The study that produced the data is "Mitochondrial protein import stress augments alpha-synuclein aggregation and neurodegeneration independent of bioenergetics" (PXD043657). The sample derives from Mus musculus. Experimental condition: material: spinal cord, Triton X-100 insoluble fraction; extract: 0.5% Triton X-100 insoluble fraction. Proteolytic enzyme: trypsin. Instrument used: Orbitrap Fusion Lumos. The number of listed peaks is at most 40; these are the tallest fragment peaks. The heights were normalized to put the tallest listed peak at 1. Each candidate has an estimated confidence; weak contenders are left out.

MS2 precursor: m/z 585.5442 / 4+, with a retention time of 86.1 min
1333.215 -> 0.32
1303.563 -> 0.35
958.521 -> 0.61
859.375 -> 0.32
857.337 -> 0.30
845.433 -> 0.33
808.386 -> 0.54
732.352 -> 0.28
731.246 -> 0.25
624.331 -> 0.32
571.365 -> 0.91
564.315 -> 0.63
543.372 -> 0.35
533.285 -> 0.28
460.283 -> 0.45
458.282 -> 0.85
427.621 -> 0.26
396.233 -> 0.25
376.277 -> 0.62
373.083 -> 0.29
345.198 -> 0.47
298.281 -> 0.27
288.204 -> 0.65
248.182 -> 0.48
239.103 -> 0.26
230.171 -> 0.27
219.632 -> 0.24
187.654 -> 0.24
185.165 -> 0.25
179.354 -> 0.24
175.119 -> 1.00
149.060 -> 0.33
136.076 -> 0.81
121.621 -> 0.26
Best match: (+229.16)-DLIHTGVANDHEEDFELR 0.90
Chemical formula: C98[13C]4H156N27[15N]O35 | Source protein: Transportin-3 (Tnpo3, Q6P2B1) | Residues: 801-818 | Protein's organism: Mus musculus
Fragment annotation: 175.119 (y1) | 571.365 (b3) | 458.282 (b2) | 288.204 (y2) | 564.315 (y4) | 808.386 (y6) | 345.198 (b1) | 1303.563 (y10) | 543.372 (a3) | 624.331 (b10-H2O(2+)) | 230.171 (intact tag) | 396.233 (b5-H2O(2+))